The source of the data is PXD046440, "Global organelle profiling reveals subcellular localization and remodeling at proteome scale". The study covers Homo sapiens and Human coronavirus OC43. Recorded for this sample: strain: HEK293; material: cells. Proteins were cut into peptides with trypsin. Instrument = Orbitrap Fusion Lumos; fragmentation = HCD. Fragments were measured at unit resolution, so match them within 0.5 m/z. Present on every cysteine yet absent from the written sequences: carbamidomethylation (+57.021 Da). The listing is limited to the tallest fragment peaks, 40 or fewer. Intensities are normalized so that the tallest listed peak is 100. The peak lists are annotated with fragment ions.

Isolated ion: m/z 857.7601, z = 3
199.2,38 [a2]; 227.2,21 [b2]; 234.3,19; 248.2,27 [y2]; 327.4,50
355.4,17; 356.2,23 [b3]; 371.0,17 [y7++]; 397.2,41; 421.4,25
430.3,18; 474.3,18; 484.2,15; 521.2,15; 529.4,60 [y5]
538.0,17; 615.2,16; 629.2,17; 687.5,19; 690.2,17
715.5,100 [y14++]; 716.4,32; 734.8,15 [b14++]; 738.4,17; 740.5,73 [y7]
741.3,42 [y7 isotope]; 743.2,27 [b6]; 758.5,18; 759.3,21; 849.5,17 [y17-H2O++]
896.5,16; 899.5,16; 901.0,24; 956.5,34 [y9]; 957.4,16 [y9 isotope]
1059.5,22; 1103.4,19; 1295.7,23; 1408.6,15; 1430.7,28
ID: LLELNCLQGTPGGDFSEPNPALTK (confidence 0.90)
Modified residues: only the fixed ones
Elemental formula: C112H179N29O38S
Theoretical neutral mass: 2570.2687 Da
Error: -4.0 ppm
Explained intensity: 48%
Bonds covered: 9 of 23
Protein match: Pleckstrin homology-like domain family B member 3 (PHLDB3, Q6NSJ2)
Organism: Homo sapiens
Observed mass: 2570.258 Da